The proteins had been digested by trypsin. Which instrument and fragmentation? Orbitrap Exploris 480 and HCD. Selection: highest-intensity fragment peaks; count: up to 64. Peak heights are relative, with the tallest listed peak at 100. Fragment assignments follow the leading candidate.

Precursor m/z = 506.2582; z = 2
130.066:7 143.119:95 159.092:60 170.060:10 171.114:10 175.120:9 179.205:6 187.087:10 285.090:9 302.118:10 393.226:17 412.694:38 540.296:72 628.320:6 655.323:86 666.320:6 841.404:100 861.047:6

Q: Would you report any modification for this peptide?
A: Modifications to report: none.

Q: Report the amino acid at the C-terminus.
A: R = arginine.

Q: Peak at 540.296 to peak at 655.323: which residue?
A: Delta = 115.027; match: aspartate (D) (residue mass 115.027).

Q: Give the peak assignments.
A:
  841.404 y6
  143.119 a2
  655.323 y5
  540.296 y4
  159.092 immonium W
  412.694 y6-NH3++
  393.226 y3
  302.118 internal-WD
  171.114 b2
  175.120 y1

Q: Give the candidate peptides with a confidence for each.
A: GIWDFAFR (99%)

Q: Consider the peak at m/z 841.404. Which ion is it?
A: That peak, m/z 841.404, is y6: the last 6 residues (WDFAFR), charge 1+.